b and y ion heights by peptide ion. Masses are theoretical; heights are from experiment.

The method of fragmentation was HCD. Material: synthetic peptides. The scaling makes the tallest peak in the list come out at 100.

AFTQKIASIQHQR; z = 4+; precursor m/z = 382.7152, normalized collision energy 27
-----
Mz: 437.249 int: 100.00 id: y11+++
Mz: 540.817 int: 95.02 id: y9++
Mz: 440.236 int: 93.99 id: y3
Mz: 568.295 int: 91.99 id: y4
Mz: 420.228 int: 81.98 id: y7++
Mz: 839.448 int: 52.00 id: y7
Mz: 476.770 int: 47.00 id: y8++
Mz: 384.709 int: 41.99 id: y6++
Mz: 486.272 int: 40.99 id: y12+++
Mz: 303.178 int: 35.01 id: y2
Mz: 768.411 int: 31.01 id: y6
Mz: 219.113 int: 24.00 id: b2
Mz: 175.119 int: 20.00 id: y1
Mz: 341.193 int: 17.00 id: y5++
Mz: 952.532 int: 17.00 id: y8
Mz: 681.379 int: 16.00 id: y5
Mz: 220.622 int: 15.00 id: y3++
Mz: 655.370 int: 14.00 id: y11++
Mz: 604.847 int: 9.00 id: y10++
Mz: 403.567 int: 6.00 id: y10+++
Mz: 284.651 int: 3.00 id: y4++
Mz: 360.881 int: 3.00 id: y9+++
Mz: 318.182 int: 2.00 id: y8+++
Mz: 320.160 int: 2.00 id: b3
Mz: 576.314 int: 2.00 id: b5
Mz: 689.398 int: 2.00 id: b6
-----

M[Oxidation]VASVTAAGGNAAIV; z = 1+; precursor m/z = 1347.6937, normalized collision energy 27
-----
Mz: 1046.494 int: 100.00 id: b12
Mz: 318.148 int: 52.98 id: b3
Mz: 1117.531 int: 50.98 id: b13
Mz: 747.371 int: 41.99 id: b8
Mz: 676.333 int: 37.01 id: b7
Mz: 975.456 int: 26.00 id: b11
Mz: 605.296 int: 25.00 id: b6
Mz: 1230.615 int: 25.00 id: b14
Mz: 672.367 int: 22.00 id: y8
Mz: 804.392 int: 21.00 id: b9
Mz: 247.111 int: 18.01 id: b2
Mz: 844.452 int: 17.00 id: y10
Mz: 504.249 int: 14.00 id: b5
Mz: 405.180 int: 12.00 id: b4
Mz: 861.413 int: 12.00 id: b10
Mz: 743.405 int: 11.00 id: y9
Mz: 601.330 int: 6.00 id: y7
-----

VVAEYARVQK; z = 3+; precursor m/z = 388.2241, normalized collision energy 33
-----
Mz: 764.441 int: 100.00 id: y6
Mz: 601.378 int: 39.99 id: y5
Mz: 893.484 int: 39.99 id: y7
Mz: 964.521 int: 23.00 id: y8
Mz: 482.764 int: 18.99 id: y8++
Mz: 382.724 int: 17.00 id: y6++
Mz: 199.144 int: 14.00 id: b2
Mz: 147.113 int: 13.00 id: y1
Mz: 447.246 int: 10.00 id: y7++
Mz: 530.341 int: 10.00 id: y4
Mz: 275.171 int: 3.00 id: y2
Mz: 374.240 int: 3.00 id: y3
Mz: 532.298 int: 3.00 id: y9++
Mz: 789.425 int: 1.00 id: b7
-----

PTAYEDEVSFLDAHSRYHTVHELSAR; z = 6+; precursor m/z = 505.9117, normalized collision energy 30
-----
Mz: 631.322 int: 100.00 id: y16+++
Mz: 593.628 int: 60.99 id: y15+++
Mz: 709.356 int: 36.01 id: y18+++
Mz: 555.285 int: 29.00 id: y14+++
Mz: 677.278 int: 25.00 id: b6
Mz: 712.374 int: 25.00 id: y6
Mz: 680.345 int: 24.00 id: y17+++
Mz: 575.315 int: 21.00 id: y5
Mz: 806.320 int: 18.99 id: b7
Mz: 356.690 int: 18.01 id: y6++
Mz: 433.208 int: 17.00 id: b4
Mz: 270.145 int: 16.00 id: b3
Mz: 562.251 int: 15.00 id: b5
Mz: 446.272 int: 14.00 id: y4
Mz: 889.938 int: 10.00 id: y15++
Mz: 333.188 int: 9.00 id: y3
Mz: 728.376 int: 9.00 id: y12++
Mz: 199.108 int: 8.00 id: b2
Mz: 406.225 int: 7.00 id: y7++
Mz: 531.606 int: 7.00 id: y13+++
Mz: 796.906 int: 7.00 id: y13++
Mz: 811.442 int: 7.00 id: y7
Mz: 832.424 int: 7.00 id: y14++
Mz: 946.480 int: 6.00 id: y16++
Mz: 175.119 int: 5.00 id: y1
Mz: 912.490 int: 4.00 id: y8
Mz: 271.152 int: 3.00 id: y7+++
Mz: 456.749 int: 3.00 id: y8++
Mz: 485.920 int: 3.00 id: y12+++
Mz: 525.278 int: 3.00 id: y9++
Mz: 684.860 int: 3.00 id: y11++
Mz: 742.379 int: 3.00 id: y19+++
-----

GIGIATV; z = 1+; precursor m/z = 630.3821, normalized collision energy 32
-----
Mz: 341.218 int: 100.00 id: b4
Mz: 412.255 int: 79.00 id: b5
Mz: 171.113 int: 56.98 id: b2
Mz: 219.134 int: 38.99 id: y2
Mz: 228.134 int: 38.99 id: b3
Mz: 513.303 int: 33.01 id: b6
Mz: 290.171 int: 11.00 id: y3
Mz: 460.277 int: 9.00 id: y5
Mz: 403.255 int: 5.00 id: y4
Mz: 118.086 int: 3.00 id: y1
-----